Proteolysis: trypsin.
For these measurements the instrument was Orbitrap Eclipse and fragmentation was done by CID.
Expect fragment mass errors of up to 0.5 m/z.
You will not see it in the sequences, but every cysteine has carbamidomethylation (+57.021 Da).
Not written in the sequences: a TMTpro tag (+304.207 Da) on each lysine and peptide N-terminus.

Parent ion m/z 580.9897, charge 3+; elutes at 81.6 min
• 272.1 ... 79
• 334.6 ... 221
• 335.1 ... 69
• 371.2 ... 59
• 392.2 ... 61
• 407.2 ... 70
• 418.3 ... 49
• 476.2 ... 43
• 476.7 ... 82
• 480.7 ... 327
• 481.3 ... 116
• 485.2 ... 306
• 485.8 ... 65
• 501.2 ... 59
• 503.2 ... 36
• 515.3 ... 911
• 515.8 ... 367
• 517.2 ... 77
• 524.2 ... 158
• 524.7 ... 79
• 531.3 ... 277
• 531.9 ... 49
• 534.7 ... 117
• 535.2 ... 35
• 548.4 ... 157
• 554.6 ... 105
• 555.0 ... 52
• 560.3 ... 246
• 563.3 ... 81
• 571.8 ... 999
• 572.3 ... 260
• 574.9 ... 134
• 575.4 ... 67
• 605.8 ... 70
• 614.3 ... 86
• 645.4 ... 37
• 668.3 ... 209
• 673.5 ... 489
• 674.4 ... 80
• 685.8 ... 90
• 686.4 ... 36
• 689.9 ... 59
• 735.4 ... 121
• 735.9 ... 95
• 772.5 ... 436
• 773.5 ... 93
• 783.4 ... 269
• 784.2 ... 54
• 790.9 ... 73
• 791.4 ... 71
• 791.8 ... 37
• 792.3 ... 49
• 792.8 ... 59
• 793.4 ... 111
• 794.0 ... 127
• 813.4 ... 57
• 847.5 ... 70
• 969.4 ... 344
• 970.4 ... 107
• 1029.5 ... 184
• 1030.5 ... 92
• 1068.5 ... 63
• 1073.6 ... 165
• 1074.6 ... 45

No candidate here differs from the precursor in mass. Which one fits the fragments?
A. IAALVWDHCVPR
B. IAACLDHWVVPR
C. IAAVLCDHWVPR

IAALVWDHCVPR (A). b and y ion matches: 19 for A, 8 for B and 10 for C.

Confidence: 99%
Peak identities: y2 = 272.1, y5(2+) = 334.6, y3 = 371.2, y6(2+) = 392.2, b1 = 418.3, y7-18(2+) = 476.2, y7(2+) = 485.2, y4 = 531.3, y8(2+) = 534.7, b3 = 560.3, precursor-18(3+) = 574.9, b8(2+) = 605.8, a4 = 645.4, y5 = 668.3, b4 = 673.5, b4 13C = 674.4, b9(2+) = 685.8, b10(2+) = 735.4, b5 = 772.5, b5 13C = 773.5, y6 = 783.4, y6 13C = 784.2, y7 = 969.4, y7 13C = 970.4, y8 = 1068.5, b7 = 1073.6, b7 13C = 1074.6